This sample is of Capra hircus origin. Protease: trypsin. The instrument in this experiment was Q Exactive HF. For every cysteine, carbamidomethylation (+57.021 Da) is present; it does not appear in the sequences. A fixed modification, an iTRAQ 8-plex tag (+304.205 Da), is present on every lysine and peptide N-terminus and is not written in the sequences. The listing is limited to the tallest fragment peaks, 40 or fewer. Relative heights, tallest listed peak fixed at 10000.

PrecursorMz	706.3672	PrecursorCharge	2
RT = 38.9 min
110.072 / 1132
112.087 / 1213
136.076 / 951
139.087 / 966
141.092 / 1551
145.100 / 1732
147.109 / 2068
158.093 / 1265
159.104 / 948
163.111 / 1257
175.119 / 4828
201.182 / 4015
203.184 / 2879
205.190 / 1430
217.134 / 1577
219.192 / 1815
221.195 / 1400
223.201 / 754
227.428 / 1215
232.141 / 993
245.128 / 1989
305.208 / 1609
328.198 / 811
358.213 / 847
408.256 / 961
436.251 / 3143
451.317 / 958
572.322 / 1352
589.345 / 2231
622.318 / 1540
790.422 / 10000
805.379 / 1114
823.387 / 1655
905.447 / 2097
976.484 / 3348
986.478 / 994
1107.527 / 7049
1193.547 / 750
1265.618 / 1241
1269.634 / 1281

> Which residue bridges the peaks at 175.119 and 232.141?
A gap of 57.022 fits glycine (G), residue mass 57.021.

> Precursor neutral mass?
It comes to 1410.720 Da, via (m/z − 1.00728) × 2.

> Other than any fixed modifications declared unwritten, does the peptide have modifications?
No modifications to list.

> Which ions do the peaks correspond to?
112.087 -> immonium R-NH3; 158.093 -> y_1-NH3; 175.119 -> y_1; 217.134 -> int PF-CO; 232.141 -> y_2; 245.128 -> int PF; 328.198 -> y_3-NH3; 358.213 -> int PFL; 408.256 -> a_1; 436.251 -> b_1; 572.322 -> y_5-NH3; 589.345 -> y_5; 622.318 -> b_3; 790.422 -> y_8; 805.379 -> b_6-H2O; 823.387 -> b_6; 905.447 -> y_9; 976.484 -> y_10

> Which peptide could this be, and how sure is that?
MADGGSPFLGR
Match probability: 99%
Competing matches: none found

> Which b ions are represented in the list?
b1, b3 and b6.

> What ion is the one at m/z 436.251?
That's b_1 at m/z 436.251, in other words the first residue (M), charge 1+.